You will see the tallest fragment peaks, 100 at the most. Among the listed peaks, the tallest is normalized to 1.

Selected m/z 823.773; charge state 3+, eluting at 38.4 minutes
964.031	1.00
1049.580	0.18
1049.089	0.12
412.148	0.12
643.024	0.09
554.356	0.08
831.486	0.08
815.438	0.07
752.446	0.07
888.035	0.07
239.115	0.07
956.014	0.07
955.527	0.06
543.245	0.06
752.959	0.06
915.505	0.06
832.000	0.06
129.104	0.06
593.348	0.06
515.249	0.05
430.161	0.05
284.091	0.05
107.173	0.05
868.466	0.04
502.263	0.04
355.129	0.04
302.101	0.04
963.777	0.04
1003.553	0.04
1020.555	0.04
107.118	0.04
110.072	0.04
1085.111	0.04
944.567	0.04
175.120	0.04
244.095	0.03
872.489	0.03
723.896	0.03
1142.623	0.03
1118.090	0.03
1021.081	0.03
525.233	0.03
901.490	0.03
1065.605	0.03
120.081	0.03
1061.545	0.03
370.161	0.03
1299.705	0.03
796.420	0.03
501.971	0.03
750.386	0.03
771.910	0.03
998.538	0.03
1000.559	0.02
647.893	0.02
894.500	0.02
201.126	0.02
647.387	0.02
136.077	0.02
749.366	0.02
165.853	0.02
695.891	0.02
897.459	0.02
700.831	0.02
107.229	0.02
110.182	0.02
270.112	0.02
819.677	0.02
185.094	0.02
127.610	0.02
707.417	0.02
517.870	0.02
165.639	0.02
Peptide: EGDAGLPSLSELDVVRHFTALSR - 90%
Chemical formula: C107H173N31O36; Calculated mass: 2468.2660 Da; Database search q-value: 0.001; Protein match: glycine dehydrogenase (aminomethyl-transferring) (C3Y92_06230, A0A4P6HNV1); Protein positions: 35-57; Residues the ladder does not order: E1-D3, S8-L9, S10-D13, V14-S22
Fragment assignments: 110.07 is H immonium, 120.08 is F immonium, 175.12 is y1, 185.09 is internal PS, 201.13 is internal SL, 244.10 is internal GDA, 284.09 is b3-H2O, 302.10 is b3, 355.13 is b4-H2O, 412.15 is b5-H2O, 430.16 is b5, 515.25 is a6, 525.23 is b6-H2O, 543.25 is b6, 593.35 is y10^2+, 815.44 is y14^2+, 915.51 is y16^2+, 955.53 is y17-NH3^2+, 964.03 is y17^2+, 1049.09 is y19^2+

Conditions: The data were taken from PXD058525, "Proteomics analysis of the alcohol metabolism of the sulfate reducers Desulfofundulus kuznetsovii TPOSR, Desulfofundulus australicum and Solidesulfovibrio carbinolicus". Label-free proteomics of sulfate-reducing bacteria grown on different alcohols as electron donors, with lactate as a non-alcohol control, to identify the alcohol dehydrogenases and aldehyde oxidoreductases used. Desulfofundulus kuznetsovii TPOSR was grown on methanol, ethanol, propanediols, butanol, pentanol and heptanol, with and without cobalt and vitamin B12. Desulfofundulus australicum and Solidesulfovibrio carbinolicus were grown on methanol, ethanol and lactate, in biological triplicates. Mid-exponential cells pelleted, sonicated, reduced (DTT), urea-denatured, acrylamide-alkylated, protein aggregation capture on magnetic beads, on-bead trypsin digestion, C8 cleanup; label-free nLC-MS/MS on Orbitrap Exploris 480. Conditions of this sample: material: cells; genotype: wild type; treatment: electron donor: ethanol; dose: 20 mM; medium: sulfate basal medium with cobalt and vitamin B12; time: mid-exponential phase. Cleavage enzyme: trypsin. Fragmentation was carried out by HCD, with Orbitrap Exploris 480 as the instrument.